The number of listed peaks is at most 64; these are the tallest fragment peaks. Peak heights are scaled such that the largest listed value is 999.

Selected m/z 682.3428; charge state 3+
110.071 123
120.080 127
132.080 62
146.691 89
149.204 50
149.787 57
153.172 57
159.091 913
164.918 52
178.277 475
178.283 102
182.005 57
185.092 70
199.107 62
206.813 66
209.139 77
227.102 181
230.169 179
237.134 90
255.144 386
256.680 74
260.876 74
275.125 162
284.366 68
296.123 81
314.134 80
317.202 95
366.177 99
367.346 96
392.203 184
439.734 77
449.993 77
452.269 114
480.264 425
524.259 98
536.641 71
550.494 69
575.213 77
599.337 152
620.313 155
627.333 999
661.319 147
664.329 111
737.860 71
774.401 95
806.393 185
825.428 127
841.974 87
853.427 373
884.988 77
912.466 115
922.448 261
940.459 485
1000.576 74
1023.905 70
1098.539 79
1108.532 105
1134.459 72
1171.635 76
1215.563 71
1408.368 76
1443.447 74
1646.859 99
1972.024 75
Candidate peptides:
  [+229.1629]-SYFPESWLWEVHHV, 99%
Chemical formula: C97[13C]4H134N21[15N]O24
Intensity explained: 67%
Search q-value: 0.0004
Precursor neutral mass: 2044.007 Da
Termini: one end was not made by the enzyme
Fragment assignments:
110.071 123 imm. H
120.080 127 imm. F
132.080 62 ?
146.691 89 ?
149.204 50 ?
149.787 57 ?
153.172 57 ?
159.091 913 imm. W
164.918 52 ?
178.277 475 ?
178.283 102 ?
182.005 57 ?
185.092 70 ?
199.107 62 internal-PE-CO
206.813 66 ?
209.139 77 ?
227.102 181 internal-PE
230.169 179 whole tag
237.134 90 y(2)-H2O
255.144 386 y(2)
256.680 74 ?
260.876 74 ?
275.125 162 internal-HH
284.366 68 ?
296.123 81 internal-PES-H2O
314.134 80 internal-PES
317.202 95 b(1)
366.177 99 internal-EVH
367.346 96 ?
392.203 184 y(3)
439.734 77 ?
449.993 77 ?
452.269 114 a(2)
480.264 425 b(2)
524.259 98 ?
536.641 71 ?
550.494 69 ?
575.213 77 ?
599.337 152 a(3)
620.313 155 y(5)
627.333 999 b(3)
661.319 147 y(10) 2+
664.329 111 ?
737.860 71 ?
774.401 95 ?
806.393 185 y(6)
825.428 127 a(5)
841.974 87 ?
853.427 373 b(5)
884.988 77 ?
912.466 115 a(6)
922.448 261 b(6)-H2O
940.459 485 b(6)
1000.576 74 ?
1023.905 70 ?
1098.539 79 ?
1108.532 105 b(7)-H2O
1134.459 72 ?
1171.635 76 ?
1215.563 71 ?
1408.368 76 ?
1443.447 74 ?
1646.859 99 ?
1972.024 75 ?

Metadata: Species in the dataset: Canis lupus familiaris and Angiostrongylus vasorum. Sample conditions: material: serum; health: healthy; tmt channels: Angiostrongylus vasorum ESP-treated and PBS control, 5 dogs each; extract: post-polymer N-terminal peptides (TAILS). Protease used: trypsin. MS instrument: Orbitrap Fusion Lumos | fragmentation: HCD.